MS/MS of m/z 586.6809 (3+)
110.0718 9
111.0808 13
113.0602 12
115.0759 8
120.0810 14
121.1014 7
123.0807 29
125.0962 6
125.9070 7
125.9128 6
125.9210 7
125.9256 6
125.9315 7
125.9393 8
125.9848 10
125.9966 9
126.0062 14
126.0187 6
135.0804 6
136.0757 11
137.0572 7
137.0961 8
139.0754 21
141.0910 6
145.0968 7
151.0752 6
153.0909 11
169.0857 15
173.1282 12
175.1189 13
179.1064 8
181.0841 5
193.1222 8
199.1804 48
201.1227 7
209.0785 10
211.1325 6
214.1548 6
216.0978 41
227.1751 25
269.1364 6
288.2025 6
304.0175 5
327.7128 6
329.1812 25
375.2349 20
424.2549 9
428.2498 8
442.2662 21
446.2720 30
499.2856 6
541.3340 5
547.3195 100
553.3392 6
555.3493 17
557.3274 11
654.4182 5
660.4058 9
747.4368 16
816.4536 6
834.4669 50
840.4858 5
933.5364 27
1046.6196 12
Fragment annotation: 175.1189: y1 +R | 288.2025: y2 +L | 375.2349: y3 +S | 446.2720: y4 +A | 547.3195: y5 +T | 660.4058: y6 +I | 747.4368: y7 +S | 834.4669: y8 +S | 933.5364: y9 +V | 1046.6196: y10 +I | 816.4536: y8-H2O | 329.1812: int ISQ | 428.2498: int SQIV | 442.2662: int LISQ
Shortlist:
1. NRLISQIVSSITASLR, secure
Modifications: none
Theoretical neutral mass: 1757.0159 Da
Precursor mass error: +2.8 ppm
Observed mass: 1757.021 Da
Residues whose order the peaks leave open: N1-Q6

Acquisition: Sample species: Homo sapiens. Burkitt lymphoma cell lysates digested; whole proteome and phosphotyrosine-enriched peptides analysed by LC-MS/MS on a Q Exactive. Fragmentation | HCD.